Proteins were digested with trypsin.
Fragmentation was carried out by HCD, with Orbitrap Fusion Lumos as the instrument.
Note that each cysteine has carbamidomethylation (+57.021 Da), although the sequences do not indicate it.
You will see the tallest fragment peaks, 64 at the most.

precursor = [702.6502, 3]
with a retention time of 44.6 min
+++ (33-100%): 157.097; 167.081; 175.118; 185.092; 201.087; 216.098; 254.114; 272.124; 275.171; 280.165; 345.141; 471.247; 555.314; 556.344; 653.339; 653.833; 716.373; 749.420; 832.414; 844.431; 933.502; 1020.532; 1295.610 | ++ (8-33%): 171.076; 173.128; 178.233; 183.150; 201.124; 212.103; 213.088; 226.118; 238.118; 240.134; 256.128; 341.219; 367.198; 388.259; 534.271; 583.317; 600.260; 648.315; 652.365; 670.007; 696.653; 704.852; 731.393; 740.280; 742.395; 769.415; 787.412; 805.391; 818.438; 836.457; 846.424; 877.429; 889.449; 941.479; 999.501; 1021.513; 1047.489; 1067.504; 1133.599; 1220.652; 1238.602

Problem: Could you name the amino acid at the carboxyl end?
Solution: Lysine, K.

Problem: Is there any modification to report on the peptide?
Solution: Yes. Mods: phosphorylation on S14.

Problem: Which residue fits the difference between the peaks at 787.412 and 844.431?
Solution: Peak-to-peak difference 57.019; matches glycine (G), residue mass 57.021.

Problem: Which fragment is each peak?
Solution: y3 275.171; y4 388.259; y6 556.344; y7 716.373; y8 787.412; y9 844.431; y10 941.479; y10++ 471.247; b3 216.098; b4 345.141; b7 600.260; y2-NH3 201.124; y12-H3PO4++ 534.271; y15-H3PO4 1238.602; y16-H3PO4 1295.610; y16-H3PO4++ 648.315; y17-H3PO4++ 704.852; y20-H3PO4++ 832.414; precursor-H2O+++ 696.653; internal-PGA 226.118; internal-PSA-H2O 238.118; internal-PSA 256.128

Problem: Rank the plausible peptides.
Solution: SGAEPSALGGGGGS[Phospho]PGACPALGAK (confidence 99%)

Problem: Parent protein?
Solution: Reticulon-3 (Rtn3, Q9ES97), residues 18 to 41.